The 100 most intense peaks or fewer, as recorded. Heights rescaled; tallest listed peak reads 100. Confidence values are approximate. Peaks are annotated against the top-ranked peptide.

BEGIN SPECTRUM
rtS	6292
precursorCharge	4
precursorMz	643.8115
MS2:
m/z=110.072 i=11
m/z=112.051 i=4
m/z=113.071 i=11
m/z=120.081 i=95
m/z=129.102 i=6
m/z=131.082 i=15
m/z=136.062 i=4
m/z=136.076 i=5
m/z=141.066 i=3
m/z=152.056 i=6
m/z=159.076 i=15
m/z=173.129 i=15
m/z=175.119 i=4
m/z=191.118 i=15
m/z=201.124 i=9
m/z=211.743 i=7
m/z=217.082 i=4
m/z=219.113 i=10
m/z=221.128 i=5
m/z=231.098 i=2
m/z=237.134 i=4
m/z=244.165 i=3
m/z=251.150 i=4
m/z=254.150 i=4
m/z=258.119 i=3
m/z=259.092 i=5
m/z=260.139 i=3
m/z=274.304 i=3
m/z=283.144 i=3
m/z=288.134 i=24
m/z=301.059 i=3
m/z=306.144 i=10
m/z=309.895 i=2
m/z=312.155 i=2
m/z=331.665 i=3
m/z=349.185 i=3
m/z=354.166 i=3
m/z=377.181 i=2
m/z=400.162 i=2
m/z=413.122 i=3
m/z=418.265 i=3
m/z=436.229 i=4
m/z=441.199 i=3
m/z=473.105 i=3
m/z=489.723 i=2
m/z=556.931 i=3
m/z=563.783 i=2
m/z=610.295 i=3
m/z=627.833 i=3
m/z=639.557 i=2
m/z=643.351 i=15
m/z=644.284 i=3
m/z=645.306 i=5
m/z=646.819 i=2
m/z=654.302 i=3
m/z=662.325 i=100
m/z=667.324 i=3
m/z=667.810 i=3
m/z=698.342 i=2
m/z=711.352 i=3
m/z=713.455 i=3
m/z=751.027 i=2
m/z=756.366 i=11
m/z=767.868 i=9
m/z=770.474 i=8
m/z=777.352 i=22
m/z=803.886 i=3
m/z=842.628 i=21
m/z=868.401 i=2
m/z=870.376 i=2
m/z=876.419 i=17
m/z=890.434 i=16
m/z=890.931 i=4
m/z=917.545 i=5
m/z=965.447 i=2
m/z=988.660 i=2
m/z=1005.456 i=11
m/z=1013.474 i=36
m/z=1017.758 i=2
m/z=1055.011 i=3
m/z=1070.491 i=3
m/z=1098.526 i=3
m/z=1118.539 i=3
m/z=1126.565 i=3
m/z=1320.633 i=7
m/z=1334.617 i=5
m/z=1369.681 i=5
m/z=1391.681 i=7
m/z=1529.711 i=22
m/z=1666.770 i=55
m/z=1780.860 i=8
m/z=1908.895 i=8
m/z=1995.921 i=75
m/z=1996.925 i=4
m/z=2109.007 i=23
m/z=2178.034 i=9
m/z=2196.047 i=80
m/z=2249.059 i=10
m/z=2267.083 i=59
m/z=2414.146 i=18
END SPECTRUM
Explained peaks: 175.119 y1 +R, 436.229 y3 +NF, 662.325 y5 +PE, 331.665 y5²⁺, 777.352 y6 +D, 876.419 y7 +V, 1013.474 y8 +H, 1126.565 y9 +L, 563.783 y9²⁺, 627.833 y10²⁺ +K, 1369.681 y11 +D, 2267.083 y19, 756.366 y19³⁺, 2414.146 y20 +F, 159.076 b2 +GT, 306.144 b3 +F, 2249.059 y19-H2O, 141.066 b2-H2O, 288.134 b3-H2O, 131.082 a2, 639.557 precursor-NH3⁴⁺, 173.129 internal-LS-CO, 201.124 internal-LS, 217.082 internal-SE, 237.134 internal-HV, 251.150 internal-LH, 312.155 internal-VDP, 441.199 internal-VDPE, 110.072 imm. H, 120.081 imm. F
Peptide matches: {"GTFSQLSELHCDKLHVDPENFR": 0.99}
PTMs: none
Monoisotopic mass: 2571.2176 Da
Mass error: -0.3 ppm
Matched intensity: 47%
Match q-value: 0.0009
Protein: Hemoglobin subunit delta (HBD, P02042)
Protein positions: 84-105
Neutral mass: 2571.217 Da
Order not shown by the fragments: G1-T2, S4-C11, P18-E19, N20-F21

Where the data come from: The sample comes from Homo sapiens. These peptides were analyzed without prior protease digestion.